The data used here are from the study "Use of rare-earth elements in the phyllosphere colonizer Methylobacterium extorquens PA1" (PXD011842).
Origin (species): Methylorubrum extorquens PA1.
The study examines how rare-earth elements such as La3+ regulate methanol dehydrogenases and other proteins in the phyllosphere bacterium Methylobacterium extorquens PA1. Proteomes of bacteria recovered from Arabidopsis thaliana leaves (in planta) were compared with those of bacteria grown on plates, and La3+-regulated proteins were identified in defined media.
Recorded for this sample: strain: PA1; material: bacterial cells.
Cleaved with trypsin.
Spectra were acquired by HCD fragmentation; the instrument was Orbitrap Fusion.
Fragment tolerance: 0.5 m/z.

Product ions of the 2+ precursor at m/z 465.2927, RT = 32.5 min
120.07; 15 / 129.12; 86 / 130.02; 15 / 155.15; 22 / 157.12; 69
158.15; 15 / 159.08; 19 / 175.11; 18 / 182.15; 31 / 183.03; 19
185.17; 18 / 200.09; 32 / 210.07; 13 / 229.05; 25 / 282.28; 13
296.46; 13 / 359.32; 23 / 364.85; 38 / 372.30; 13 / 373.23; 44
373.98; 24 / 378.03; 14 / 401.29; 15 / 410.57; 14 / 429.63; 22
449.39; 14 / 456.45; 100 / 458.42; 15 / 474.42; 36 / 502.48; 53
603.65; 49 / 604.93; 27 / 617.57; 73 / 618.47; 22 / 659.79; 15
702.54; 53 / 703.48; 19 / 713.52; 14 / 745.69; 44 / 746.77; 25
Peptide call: ALKDTLLR (prob. 99%)
Modifications: none | Chemical formula: C41H76N12O12 | Precursor mass error: +0.3 ppm | Intensity explained: 41% | Bond coverage: 5 of 7 | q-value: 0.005 | Precursor neutral mass: 928.571 Da | Residues the ladder does not order: A1-L2
Annotation: y1+ at 175.11 | y3+ at 401.29 | y4+ at 502.48 | y5+ at 617.57 | y6+ at 745.69 | y6++ at 373.23 | b2+ at 185.17 | b3-NH3+ at 296.46 | a2+ or y1-H2O+ at 157.12 | precursor-H2O++ at 456.45 | y5+ isotope at 618.47 | y6+ isotope at 746.77